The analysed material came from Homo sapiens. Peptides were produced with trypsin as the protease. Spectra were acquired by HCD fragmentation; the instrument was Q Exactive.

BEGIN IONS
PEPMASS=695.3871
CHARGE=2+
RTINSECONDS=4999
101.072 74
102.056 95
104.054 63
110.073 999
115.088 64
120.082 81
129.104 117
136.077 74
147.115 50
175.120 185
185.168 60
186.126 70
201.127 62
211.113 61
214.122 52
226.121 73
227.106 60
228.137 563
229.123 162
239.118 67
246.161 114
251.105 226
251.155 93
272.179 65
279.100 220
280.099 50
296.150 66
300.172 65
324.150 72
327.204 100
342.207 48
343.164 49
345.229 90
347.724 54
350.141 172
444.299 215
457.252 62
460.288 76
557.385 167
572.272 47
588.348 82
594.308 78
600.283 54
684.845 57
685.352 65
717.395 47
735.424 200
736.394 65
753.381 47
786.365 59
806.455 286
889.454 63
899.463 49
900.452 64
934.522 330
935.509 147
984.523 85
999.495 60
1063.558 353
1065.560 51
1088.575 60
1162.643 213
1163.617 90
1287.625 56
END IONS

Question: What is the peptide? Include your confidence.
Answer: INVEQAFQTIAR (confident, 99%)

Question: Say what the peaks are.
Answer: Q immonium = 101.072; E immonium = 102.056; F immonium = 120.082; y1 = 175.120; b2-NH3 = 211.113; b2 = 228.137; y2 = 246.161; b3 = 327.204; y3-NH3 = 342.207; int NVE = 343.164; y4 = 460.288; y5 = 588.348; y6-H2O = 717.395; y6 = 735.424; y7 = 806.455; y8 = 934.522; y9 = 1063.558; y10 = 1162.643

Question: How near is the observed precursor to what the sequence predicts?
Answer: Computed m/z 695.3779, giving +13.3 ppm error.